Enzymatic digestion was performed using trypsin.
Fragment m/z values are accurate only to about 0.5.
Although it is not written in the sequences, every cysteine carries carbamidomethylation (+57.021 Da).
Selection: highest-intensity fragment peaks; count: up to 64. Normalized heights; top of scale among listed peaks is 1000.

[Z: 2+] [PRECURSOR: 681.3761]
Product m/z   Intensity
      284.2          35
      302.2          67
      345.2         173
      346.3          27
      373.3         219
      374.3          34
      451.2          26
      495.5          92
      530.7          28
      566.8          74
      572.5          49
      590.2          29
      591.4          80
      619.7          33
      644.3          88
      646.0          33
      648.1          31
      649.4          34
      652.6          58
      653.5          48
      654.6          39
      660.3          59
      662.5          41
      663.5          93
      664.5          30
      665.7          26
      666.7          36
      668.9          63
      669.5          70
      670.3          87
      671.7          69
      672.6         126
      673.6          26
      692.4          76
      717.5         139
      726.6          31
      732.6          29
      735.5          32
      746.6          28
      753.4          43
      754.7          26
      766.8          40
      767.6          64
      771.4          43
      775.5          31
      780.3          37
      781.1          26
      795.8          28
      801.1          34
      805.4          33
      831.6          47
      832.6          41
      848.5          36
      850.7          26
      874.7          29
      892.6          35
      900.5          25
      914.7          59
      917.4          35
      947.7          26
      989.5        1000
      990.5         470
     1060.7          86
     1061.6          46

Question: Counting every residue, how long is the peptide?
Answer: The peptide has 13 residues.

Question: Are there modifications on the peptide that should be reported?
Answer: None.

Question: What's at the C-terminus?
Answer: Lysine, i.e. K.

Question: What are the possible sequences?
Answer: GPFAPSLTPFSLK, very high, 99%

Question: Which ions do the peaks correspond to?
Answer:
y_5	591.4
y_6	692.4
y_8	892.6
y_9	989.5
y_9 2+	495.5
y_10	1060.7
b_3	302.2
b_4	373.3
b_7	670.3
b_8	771.4
b_3-H2O	284.2
b_8-H2O	753.4
a_4	345.2
precursor-H2O 2+	672.6
b_4 13C	374.3
y_9 13C	990.5
y_10 13C	1061.6